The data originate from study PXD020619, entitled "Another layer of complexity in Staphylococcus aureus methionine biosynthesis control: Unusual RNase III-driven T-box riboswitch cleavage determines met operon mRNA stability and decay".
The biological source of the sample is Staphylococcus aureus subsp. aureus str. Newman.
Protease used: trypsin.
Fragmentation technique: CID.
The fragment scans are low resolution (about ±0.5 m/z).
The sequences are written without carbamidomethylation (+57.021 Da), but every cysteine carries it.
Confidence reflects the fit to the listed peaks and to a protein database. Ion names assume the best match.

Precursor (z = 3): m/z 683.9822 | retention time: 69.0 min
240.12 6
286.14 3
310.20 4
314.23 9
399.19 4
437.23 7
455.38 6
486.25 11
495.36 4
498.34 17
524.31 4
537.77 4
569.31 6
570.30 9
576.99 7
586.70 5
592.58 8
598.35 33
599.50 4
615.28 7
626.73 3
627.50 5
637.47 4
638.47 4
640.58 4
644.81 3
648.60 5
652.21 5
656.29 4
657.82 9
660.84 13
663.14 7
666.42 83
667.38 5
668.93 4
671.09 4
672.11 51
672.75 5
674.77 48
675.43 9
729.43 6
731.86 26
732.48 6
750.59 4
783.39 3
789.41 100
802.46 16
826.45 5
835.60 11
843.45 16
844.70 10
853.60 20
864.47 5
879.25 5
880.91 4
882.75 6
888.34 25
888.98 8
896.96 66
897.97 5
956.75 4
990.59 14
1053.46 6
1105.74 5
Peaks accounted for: 627.50 [y5]; 314.23 [y5^2]; 826.45 [y7]; 495.36 [y8^2]; 576.99 [y9^2]; 674.77 [y11^2]; 731.86 [y12^2]; 789.41 [y13^2]; 853.60 [y14^2]; 896.96 [y15^2]; 598.35 [y15^3]; 240.12 [b2-H2O]; 570.30 [b5-H2O]; 888.98 [b15-H2O^2]
Best candidate: EQSQDNPVYYAQYAHAR(+10.01) (confidence 99%)
Elemental formula: C83[13C]6H126N22[15N]4O30 | Precursor error: +1.6 ppm | Backbone bonds with an ion: 9 of 16 | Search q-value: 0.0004 | Organism: Staphylococcus aureus | Precursor neutral mass: 2048.925 Da